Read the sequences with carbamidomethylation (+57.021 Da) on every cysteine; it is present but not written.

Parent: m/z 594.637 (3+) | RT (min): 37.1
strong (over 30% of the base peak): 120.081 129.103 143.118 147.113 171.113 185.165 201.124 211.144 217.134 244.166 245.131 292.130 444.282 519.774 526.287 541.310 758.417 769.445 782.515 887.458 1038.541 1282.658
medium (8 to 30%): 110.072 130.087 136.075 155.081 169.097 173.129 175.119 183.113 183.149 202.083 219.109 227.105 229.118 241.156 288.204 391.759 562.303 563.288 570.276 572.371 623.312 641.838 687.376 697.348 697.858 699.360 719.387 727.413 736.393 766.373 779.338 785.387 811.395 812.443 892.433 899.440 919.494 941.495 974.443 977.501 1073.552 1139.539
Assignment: GISNQPFPELHCAALK
Match probability: 99%
Elemental formula: C79H124N22O23S
Monoisotopic mass: 1780.8930 Da
Cleavages seen: 8 of 15
Precursor neutral mass: 1780.889 Da
Fragment matches: {"110.072": "imm(H)", "120.081": "imm(F)", "129.103": "y1-H2O", "130.087": "y1-NH3", "143.118": "a2", "147.113": "y1", "171.113": "b2", "519.774": "y9++", "562.303": "y5", "641.838": "y11++", "697.348": "y12-NH3++", "699.360": "y6", "812.443": "y7", "941.495": "y8", "1038.541": "y9", "1282.658": "y11"}
Apparently also in the isolation window: LSVEADINGLR/2 at m/z 593.83, with y1 175.119, b2 201.124, y2 288.204, y6 687.376, y7 758.417, y8 887.458, y10 1073.552

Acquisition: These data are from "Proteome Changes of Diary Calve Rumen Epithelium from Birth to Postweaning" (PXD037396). The specimen is from Bos taurus. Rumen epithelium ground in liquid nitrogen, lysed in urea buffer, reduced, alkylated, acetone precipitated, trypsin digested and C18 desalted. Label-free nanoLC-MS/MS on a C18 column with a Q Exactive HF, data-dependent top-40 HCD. Sample conditions: strain: Holstein; material: rumen epithelium. Proteolytic enzyme: trypsin. The measurements used Q Exactive HF as the mass spectrometer and HCD for fragmentation.